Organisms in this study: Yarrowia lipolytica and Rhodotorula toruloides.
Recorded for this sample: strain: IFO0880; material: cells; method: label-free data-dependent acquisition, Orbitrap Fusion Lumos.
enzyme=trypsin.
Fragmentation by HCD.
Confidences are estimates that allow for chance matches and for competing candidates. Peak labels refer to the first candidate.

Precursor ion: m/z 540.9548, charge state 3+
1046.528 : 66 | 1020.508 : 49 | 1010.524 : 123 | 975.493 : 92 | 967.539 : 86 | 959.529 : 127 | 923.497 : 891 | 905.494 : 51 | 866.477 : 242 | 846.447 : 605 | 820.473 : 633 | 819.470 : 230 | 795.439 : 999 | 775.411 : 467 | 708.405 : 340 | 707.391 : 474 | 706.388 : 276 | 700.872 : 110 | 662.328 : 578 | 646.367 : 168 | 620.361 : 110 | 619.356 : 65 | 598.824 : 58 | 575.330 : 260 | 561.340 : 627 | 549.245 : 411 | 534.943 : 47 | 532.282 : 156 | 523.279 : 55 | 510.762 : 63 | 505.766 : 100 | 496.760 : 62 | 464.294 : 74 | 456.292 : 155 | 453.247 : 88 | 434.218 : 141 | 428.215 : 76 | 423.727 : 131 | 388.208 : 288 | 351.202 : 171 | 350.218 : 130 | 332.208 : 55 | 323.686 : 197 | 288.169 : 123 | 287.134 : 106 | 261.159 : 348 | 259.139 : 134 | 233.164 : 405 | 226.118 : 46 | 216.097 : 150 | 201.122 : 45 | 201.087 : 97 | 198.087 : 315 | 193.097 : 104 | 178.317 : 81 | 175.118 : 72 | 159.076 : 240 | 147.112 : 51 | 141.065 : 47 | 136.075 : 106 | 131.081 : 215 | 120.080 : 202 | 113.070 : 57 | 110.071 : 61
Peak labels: 110.071: immonium H, 175.118: y1+, 288.169: b5++, 323.686: b6++, 332.208: b3-H2O+, 350.218: b3+, 388.208: b7++, 423.727: b8++, 434.218: y3+, 549.245: y4+, 575.330: b5+, 646.367: b6+, 662.328: y5+, 775.411: b7+, 846.447: b8+, 959.529: b9+, 975.493: y8+, 1046.528: y9+
Match: HVLPQAEALLDQMR [almost certain]
Elemental formula: C70H117N21O21S; Error: -1.7 ppm; Bond coverage: 9 of 13; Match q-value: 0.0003; Neutral mass: 1619.843 Da; Residues the ladder does not order: H1-L3, P4-Q5, Q12-M13